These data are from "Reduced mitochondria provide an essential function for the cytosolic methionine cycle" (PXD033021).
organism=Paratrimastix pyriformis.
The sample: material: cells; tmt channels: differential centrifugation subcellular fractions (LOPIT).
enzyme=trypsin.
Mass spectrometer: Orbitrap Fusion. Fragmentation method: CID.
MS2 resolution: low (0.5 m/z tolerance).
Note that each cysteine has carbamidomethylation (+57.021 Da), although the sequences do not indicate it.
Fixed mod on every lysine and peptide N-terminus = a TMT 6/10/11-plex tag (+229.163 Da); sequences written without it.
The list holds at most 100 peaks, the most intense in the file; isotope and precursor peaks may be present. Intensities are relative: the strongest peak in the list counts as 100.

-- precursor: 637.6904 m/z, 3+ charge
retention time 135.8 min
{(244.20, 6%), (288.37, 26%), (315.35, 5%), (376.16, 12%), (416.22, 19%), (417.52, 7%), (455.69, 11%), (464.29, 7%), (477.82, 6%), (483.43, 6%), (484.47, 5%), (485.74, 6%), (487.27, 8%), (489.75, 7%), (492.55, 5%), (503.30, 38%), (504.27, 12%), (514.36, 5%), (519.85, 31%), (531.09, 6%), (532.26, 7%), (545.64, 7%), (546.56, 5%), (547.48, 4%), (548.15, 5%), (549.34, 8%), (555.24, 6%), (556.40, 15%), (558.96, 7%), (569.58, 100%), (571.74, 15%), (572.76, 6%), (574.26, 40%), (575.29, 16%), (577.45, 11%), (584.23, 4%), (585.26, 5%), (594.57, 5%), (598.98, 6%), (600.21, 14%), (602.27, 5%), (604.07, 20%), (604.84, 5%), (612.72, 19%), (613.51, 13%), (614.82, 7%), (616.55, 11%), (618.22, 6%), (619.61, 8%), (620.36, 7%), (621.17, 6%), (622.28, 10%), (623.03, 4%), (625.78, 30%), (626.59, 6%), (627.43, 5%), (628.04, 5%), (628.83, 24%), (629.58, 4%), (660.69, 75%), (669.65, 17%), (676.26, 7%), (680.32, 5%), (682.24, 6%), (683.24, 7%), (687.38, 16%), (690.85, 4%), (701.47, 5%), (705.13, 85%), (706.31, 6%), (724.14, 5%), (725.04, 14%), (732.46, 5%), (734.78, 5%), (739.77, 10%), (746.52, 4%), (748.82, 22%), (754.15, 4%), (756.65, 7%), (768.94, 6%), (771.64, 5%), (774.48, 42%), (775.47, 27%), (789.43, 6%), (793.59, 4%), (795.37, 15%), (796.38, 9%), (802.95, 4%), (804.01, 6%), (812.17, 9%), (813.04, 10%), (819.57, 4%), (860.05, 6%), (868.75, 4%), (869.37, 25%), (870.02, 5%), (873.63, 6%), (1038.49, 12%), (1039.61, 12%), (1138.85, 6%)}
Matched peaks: y_3+ 416.22, y_4+ 503.30, y_4+ isotope 504.27, b_7++ 519.85, a_3+ 549.34, y_10++ 558.96, b_8++ 569.58, y_5+ 574.26, y_5+ isotope 575.29, b_3+ 577.45, b_9++ 612.72, b_10++ 669.65, y_6+ 687.38, b_11++ 705.13, b_12++ 748.82, y_7+ 774.48, y_7+ isotope 775.47, b_5+ 795.37, b_5+ isotope 796.38, b_14++ 869.37, b_7+ 1038.49
Candidates: {"LYAFADQVSLASQLR": "99%"}
Modifications: only the fixed ones | Chemical formula: C84[13C]4H140N21[15N]O25 | Mass error: +1.5 ppm | Matched intensity: 46% | Backbone bonds with an ion: 9 of 14 | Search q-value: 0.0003 | From protein: DNA double-strand break repair Rad50 ATPase (PAPYR_5885, A0ABQ8UKV2) | Protein positions: 2161-2175 | Protein's organism: Paratrimastix pyriformis | Stretches of unproven order: L1-A3, F4-A5, D6-Q7, Q13-L14